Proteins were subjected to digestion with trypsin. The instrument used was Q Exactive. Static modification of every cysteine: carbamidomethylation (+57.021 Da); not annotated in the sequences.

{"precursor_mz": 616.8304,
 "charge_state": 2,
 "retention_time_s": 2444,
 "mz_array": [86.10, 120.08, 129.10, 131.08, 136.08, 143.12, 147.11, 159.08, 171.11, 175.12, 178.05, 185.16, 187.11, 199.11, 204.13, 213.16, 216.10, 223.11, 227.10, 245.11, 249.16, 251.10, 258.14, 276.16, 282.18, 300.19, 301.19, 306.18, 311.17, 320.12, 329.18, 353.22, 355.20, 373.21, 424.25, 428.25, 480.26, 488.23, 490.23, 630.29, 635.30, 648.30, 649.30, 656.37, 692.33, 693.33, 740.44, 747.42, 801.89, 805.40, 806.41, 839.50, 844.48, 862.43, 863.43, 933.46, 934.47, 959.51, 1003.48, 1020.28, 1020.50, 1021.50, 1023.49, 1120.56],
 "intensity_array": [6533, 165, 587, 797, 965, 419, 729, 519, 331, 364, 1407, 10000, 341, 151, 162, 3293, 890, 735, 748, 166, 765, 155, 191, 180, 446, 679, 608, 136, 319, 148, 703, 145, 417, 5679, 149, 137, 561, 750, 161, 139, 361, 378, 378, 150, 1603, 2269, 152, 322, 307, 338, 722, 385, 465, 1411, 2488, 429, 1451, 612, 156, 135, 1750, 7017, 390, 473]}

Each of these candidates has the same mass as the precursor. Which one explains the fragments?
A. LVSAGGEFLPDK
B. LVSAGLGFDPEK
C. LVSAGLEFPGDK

B
b and y ions matched: 8 for A, 13 for B and 9 for C.

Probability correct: 0.99
Fragment ions: 86.10 Imm-L/I; 120.08 Imm-F; 129.10 y1-18; 131.08 internal SA-28; 143.12 internal GL-28; 147.11 y1; 159.08 internal SA; 171.11 internal GL; 185.16 a2; 187.11 internal VS; 199.11 internal PE-28; 213.16 b2; 216.10 internal SAG; 227.10 internal PE; 258.14 y2-18; 276.16 y2; 282.18 b3-18; 300.19 b3; 320.12 internal GFD; 329.18 internal SAGL; 353.22 b4-18; 355.20 y3-18; 373.21 y3; 428.25 b5; 488.23 y4; 635.30 y5; 692.33 y6; 805.40 y7; 862.43 y8; 933.46 y9; 1003.48 y10-17; 1020.50 y10